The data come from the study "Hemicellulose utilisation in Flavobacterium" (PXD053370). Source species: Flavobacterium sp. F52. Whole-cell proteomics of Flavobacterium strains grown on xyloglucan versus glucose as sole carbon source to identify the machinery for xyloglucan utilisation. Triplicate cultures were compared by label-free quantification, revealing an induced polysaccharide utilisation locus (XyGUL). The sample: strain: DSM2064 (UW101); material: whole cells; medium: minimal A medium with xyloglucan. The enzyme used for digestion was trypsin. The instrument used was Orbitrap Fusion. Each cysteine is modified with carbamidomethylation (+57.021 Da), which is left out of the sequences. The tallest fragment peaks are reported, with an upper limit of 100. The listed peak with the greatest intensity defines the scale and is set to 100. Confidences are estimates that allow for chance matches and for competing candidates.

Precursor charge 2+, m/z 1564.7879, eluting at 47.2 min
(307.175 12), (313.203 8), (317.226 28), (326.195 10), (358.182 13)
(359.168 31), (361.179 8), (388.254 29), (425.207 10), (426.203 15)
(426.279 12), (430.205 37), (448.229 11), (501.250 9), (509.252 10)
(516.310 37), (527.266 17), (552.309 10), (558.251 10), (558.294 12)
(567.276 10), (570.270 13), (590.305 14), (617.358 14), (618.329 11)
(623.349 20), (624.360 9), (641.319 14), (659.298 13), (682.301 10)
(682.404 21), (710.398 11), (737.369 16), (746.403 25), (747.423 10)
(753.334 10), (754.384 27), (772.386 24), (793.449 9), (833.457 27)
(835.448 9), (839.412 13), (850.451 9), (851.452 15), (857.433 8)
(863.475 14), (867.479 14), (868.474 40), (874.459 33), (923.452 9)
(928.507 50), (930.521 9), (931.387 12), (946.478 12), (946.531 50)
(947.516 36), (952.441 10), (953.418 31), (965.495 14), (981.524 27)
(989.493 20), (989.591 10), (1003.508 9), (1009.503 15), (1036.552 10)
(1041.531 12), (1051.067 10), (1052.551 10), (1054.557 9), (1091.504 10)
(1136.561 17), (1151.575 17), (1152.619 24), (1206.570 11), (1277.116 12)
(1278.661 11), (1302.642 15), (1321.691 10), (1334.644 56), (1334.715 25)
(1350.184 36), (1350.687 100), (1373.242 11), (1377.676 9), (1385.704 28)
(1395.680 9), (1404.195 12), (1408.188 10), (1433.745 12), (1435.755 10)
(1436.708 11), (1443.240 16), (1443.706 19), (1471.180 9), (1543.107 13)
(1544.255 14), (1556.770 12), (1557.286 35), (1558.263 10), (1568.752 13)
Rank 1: MNIAPNILNAVNEWLTPTFDQETQAAVK
Confidence: 0.99
Modifications: none
Theoretical neutral mass: 3127.5648 Da
Share of listed intensity explained: 39%
Bond coverage: 16 of 27
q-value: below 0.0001
Annotated peaks: 359.168 = b3, 388.254 = y4, 430.205 = b4, 509.252 = b5-H2O, 516.310 = y5, 527.266 = b5, 552.309 = PNILN internal, 617.358 = y6, 623.349 = PNILNA internal, 641.319 = b6, 737.369 = b7-NH3, 746.403 = y7, 754.384 = b7, 850.451 = b8-NH3, 857.433 = y8-NH3, 867.479 = b8, 874.459 = y8, 923.452 = y16-H2O++, 981.524 = b9, 989.493 = y9, 1052.551 = b10, 1136.561 = y10, 1334.644 = y12, 1350.184 = y24++, 1350.687 = y24++ iso1, 1377.676 = b13-NH3, 1385.704 = y25++, 1433.745 = y26-NH3++